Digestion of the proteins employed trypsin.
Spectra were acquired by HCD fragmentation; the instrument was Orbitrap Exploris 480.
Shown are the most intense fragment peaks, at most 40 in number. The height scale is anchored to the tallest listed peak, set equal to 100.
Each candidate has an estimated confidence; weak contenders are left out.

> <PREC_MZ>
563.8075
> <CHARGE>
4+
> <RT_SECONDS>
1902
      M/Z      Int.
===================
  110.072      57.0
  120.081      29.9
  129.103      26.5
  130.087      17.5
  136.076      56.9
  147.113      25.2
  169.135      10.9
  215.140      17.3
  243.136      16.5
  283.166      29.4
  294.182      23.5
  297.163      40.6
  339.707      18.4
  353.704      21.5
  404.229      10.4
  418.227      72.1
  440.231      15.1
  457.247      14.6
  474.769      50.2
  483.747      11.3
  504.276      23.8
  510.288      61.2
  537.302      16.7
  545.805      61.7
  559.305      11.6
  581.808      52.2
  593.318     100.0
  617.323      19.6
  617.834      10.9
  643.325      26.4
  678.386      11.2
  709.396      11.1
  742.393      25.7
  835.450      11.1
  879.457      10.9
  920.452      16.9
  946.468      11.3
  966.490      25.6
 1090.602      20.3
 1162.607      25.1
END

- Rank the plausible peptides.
  - ERLGHIELAAPVSHVWYFK (99%)

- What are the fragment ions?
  [(110.07, "imm(H)"), (120.08, "imm(F)"), (129.10, "y1-H2O"), (130.09, "y1-NH3"), (136.08, "imm(Y)"), (147.11, "y1"), (215.14, "int. IE-CO"), (243.14, "int. IE"), (294.18, "y2"), (297.16, "b5^2+"), (353.70, "b6^2+"), (418.23, "b7^2+"), (440.23, "y6^2+"), (457.25, "y3"), (474.77, "b8^2+"), (483.75, "y7^2+"), (504.28, "b14^3+"), (510.29, "b9^2+"), (537.30, "b15^3+"), (545.81, "b10^2+"), (559.31, "parent-H2O^4+"), (581.81, "y9^2+"), (593.32, "b5"), (617.32, "y10^2+"), (643.33, "y4"), (678.39, "b13-H2O^2+"), (709.40, "y12^2+"), (742.39, "y5"), (835.45, "b7"), (879.46, "y6"), (966.49, "y7"), (1090.60, "b10"), (1162.61, "y9")]

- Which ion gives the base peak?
  At m/z 593.318 the ion is b5, which denotes the first 5 residues (ERLGH), charge 1+.

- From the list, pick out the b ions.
  b5, b6, b7, b8, b9, b10, b14 and b15.

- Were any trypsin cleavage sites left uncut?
  Number missed: 1, directly after R2.

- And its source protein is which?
  DNA-directed RNA polymerase subunit beta' (rpoC, A0A1M6LZ86, Desulfofundulus thermosubterraneus), residues 90 to 108.